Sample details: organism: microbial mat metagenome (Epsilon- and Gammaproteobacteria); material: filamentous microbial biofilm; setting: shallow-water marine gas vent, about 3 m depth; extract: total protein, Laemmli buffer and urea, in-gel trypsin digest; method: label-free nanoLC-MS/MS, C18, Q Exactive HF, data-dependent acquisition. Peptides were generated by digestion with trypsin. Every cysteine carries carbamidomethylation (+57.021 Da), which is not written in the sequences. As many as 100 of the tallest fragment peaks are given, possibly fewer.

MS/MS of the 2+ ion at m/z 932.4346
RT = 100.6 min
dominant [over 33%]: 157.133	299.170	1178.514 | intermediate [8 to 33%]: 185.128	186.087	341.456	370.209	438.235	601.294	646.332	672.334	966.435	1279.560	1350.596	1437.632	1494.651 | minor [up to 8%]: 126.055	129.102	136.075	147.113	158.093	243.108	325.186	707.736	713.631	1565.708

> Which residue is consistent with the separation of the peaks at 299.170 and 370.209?
That is a gap of 71.039, so it matches alanine (A) (residue mass 71.037).

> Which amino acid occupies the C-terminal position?
K, that is, lysine.

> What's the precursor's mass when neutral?
Result 1862.855 Da; calc: (m/z − 1.00728) × 2.

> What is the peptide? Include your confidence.
AINAGSATPDYMAYQYK
Estimated probability: 99%
Other contenders: none

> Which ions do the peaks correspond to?
y1 (147.113), y3 (438.235), y4 (601.294), y5 (672.334), y7 (966.435), y9 (1178.514), y10 (1279.560), y11 (1350.596), y12 (1437.632), y13 (1494.651), y14 (1565.708), b2 (185.128), b3 (299.170), b4 (370.209), y1-H2O (129.102), a2 (157.133), internal NA-CO (158.093), internal NA (186.087), internal NAG (243.108), imm. Y (136.075)

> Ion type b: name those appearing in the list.
b2, b3 and b4.

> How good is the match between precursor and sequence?
The computed m/z is 932.4327; the error is therefore +2.0 ppm.

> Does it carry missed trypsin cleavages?
No, none.